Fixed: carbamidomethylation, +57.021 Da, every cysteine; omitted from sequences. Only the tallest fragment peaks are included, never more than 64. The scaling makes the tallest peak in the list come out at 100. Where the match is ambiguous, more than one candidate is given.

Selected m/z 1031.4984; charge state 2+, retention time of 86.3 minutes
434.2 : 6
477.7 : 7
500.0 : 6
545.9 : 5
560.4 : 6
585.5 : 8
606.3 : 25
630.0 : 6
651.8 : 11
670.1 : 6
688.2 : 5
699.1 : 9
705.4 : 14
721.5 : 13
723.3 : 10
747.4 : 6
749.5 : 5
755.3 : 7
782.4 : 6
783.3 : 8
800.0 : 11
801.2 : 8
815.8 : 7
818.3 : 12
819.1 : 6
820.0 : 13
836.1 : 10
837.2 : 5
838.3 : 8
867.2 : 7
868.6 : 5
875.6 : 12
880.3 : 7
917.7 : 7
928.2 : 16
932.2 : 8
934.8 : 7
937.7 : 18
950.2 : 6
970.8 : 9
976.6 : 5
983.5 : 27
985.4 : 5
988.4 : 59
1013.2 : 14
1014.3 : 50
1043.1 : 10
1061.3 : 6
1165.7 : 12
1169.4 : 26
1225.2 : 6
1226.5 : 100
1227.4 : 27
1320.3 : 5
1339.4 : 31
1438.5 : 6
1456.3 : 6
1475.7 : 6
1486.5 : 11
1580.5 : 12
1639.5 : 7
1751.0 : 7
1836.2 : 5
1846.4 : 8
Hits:
1. STNGDTFLGGEDFDQALLR[Label:13C(6)]	99%
Modifications: a heavy SILAC label on R19
Chemical formula: C82[13C]6H134N24O33
Precursor error: +3.7 ppm
Matched intensity: 53%
Backbone bonds with an ion: 12 of 18
Protein: Stress-70 protein, mitochondrial (Hspa9, P38647)
Protein positions: 266-284
Protein's organism: Mus musculus
Neutral mass: 2060.982 Da
Residues whose order the peaks leave open: G4-T6, Q15-R19
Assignments: 585.5 is y_10^2, 606.3 is y_5, 705.4 is b_7-18, 721.5 is y_6, 723.3 is b_7, 818.3 is b_8-18, 836.1 is b_8, 837.2 is b_8 M+1, 868.6 is y_7, 880.3 is y_16^2, 937.7 is y_17^2, 950.2 is b_10, 983.5 is y_8, 988.4 is y_18^2, 1061.3 is b_11-18, 1169.4 is y_10, 1226.5 is y_11, 1227.4 is y_11 M+1, 1339.4 is y_12, 1438.5 is b_14-18, 1486.5 is y_13

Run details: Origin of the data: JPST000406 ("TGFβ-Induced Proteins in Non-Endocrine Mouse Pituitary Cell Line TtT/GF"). Sampled organism(s): Mus musculus. The sample: strain: TtT/GF; material: cultured cells; silac mix: vehicle (light) and SB431542 TGFβ receptor I inhibitor (heavy); fraction: fraction 1. Peptides were produced with trypsin as the protease. The experiment used LTQ Orbitrap as its mass spectrometer. Fragments were measured at unit resolution, so match them within 0.5 m/z.